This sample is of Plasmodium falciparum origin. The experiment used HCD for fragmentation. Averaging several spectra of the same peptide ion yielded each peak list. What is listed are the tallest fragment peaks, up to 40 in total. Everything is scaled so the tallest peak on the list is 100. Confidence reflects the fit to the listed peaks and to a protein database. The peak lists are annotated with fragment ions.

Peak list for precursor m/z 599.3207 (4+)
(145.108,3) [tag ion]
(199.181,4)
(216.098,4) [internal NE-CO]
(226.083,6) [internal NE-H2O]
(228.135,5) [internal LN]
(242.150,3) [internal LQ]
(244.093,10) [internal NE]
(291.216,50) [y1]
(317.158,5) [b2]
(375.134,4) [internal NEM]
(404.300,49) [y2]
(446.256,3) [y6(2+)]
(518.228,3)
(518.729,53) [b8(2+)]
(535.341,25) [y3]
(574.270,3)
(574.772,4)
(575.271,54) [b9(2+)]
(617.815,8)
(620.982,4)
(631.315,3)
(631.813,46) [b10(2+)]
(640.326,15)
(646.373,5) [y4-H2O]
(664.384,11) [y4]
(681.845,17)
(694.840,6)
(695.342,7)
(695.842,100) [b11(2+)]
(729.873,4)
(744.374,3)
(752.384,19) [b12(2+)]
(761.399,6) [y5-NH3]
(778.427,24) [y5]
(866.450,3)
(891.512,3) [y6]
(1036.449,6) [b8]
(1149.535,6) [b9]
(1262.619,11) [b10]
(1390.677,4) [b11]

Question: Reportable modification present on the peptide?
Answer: Yes, this peptide carries an iTRAQ 4-plex tag on the N-terminus and an iTRAQ 4-plex tag on K18.

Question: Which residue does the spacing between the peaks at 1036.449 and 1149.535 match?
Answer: The two peaks differ by 113.086; this matches leucine or isoleucine (L/I), residue mass 113.084.

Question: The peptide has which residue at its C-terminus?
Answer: K, lysine.

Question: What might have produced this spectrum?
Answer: [iTRAQ4plex]-GDSMTREDLLQLLNEMLK[iTRAQ4plex] (prob. 99%)

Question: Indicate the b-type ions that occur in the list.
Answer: b2, b8, b9, b10, b11 and b12.